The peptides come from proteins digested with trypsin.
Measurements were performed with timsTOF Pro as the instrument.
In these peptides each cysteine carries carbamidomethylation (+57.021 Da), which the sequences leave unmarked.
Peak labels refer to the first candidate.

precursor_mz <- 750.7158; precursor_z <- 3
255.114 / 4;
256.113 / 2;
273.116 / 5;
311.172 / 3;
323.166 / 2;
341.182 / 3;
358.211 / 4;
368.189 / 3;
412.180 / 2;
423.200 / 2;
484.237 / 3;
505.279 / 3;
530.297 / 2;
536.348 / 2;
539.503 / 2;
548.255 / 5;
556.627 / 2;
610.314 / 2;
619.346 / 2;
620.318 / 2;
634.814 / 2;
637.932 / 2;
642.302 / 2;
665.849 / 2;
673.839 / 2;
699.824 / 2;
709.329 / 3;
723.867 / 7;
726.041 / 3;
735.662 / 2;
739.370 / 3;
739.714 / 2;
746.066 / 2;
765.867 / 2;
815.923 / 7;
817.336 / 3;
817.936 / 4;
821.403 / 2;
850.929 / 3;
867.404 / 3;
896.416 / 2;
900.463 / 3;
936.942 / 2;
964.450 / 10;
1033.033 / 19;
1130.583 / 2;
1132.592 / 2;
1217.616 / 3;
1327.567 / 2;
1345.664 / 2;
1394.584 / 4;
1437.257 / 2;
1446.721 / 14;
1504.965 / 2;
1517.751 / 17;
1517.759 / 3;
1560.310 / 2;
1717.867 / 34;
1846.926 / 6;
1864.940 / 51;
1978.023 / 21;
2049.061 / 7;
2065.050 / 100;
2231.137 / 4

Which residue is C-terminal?
K, that is, lysine.

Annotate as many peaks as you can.
| m/z | ion |
|---|---|
| 536.348 | y4 |
| 1130.583 | y9 |
| 1217.616 | y10 |
| 1345.664 | y11 |
| 1446.721 | y12 |
| 723.867 | y12²⁺ |
| 1517.759 | y13 |
| 815.923 | y14²⁺ |
| 1717.867 | y15 |
| 1864.940 | y16 |
| 1978.023 | y17 |
| 2065.050 | y18 |
| 1033.033 | y18²⁺ |
| 273.116 | b3 |
| 850.929 | y15-NH3²⁺ |
| 1846.926 | y16-H2O |
| 368.189 | b4-H2O |

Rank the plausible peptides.
GQSLFSLATQSHDNDLLLYK
Probability: 99%

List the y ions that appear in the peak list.
y4, y9, y10, y11, y12, y13, y14, y15, y16, y17 and y18.

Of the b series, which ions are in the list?
b3.